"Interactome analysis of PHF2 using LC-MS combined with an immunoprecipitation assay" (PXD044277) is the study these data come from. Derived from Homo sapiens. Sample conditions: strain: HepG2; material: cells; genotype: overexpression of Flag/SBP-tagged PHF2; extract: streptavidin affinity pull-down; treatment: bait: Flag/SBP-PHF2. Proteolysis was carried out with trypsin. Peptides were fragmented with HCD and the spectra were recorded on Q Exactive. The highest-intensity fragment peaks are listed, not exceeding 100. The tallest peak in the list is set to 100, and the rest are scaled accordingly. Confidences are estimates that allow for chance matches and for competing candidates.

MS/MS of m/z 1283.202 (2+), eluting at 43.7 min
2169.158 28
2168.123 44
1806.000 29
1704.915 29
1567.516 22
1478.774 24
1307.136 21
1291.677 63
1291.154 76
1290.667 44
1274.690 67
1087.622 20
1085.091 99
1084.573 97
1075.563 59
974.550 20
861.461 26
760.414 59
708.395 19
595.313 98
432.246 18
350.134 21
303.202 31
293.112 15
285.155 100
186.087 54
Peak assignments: 303.202 = y3+; 432.246 = y4+; 595.313 = y5+; 708.395 = y6+; 1478.774 = y13+; 1704.915 = y15+; 1806.000 = y16+; 2168.123 = y19+; 1084.573 = y19++; 186.087 = b2+; 285.155 = b3+; 760.414 = b7+; 861.461 = b8+; 974.550 = b9+; 1087.622 = b10+; 1075.563 = y19-H2O++; 1274.690 = precursor-NH3++; 293.112 = int(YE); 350.134 = int(YEG)
Putative IDs:
- GQVLPAH(cam)TLLNTVDVELIYEGVK: 0.70
Neutral mass: 2564.389 Da